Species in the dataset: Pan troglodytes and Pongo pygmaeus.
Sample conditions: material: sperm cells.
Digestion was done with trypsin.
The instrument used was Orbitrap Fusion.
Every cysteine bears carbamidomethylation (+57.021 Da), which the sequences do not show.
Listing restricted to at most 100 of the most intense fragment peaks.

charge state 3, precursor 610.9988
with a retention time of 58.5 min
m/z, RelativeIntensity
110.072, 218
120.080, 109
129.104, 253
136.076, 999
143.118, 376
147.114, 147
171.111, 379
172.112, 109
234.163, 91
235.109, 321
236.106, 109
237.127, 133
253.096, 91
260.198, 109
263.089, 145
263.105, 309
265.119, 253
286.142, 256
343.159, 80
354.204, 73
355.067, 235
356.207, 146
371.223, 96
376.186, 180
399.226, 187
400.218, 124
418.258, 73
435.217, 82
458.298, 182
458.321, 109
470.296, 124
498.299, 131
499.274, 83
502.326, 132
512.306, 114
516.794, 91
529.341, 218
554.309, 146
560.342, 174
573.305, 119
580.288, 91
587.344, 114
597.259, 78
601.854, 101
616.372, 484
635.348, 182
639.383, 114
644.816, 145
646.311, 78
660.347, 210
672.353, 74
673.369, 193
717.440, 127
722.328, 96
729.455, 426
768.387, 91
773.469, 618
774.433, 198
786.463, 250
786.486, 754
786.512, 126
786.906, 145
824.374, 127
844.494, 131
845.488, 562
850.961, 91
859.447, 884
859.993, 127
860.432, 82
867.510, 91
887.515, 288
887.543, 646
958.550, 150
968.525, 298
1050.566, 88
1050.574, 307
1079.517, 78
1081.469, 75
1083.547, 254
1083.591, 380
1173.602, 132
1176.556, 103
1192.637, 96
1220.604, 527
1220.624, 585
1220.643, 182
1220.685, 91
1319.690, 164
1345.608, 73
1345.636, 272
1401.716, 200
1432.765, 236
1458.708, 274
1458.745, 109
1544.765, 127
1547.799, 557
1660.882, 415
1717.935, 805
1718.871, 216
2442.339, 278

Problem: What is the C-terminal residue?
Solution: K (lysine).

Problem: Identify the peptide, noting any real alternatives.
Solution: IGIDLVHDTVEHELIK - 99%

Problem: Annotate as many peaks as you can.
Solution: 147.114 (y1) | 260.198 (y2) | 502.326 (y4) | 639.383 (y5) | 867.510 (y7) | 968.525 (y8) | 1083.547 (y9) | 1220.624 (y10) | 1319.690 (y11) | 660.347 (y11^2+) | 1432.765 (y12) | 1547.799 (y13) | 1660.882 (y14) | 1717.935 (y15) | 859.447 (y15^2+) | 573.305 (y15^3+) | 171.111 (b2) | 399.226 (b4) | 512.306 (b5) | 1192.637 (b11) | 1458.708 (b13) | 850.961 (y15-NH3^2+) | 143.118 (a2) | 110.072 (imm H)
Probably co-isolated: GIYTGLSAGLLR (2+), giving 529.341 (y5) | 616.372 (y6) | 729.455 (y7) | 786.486 (y8)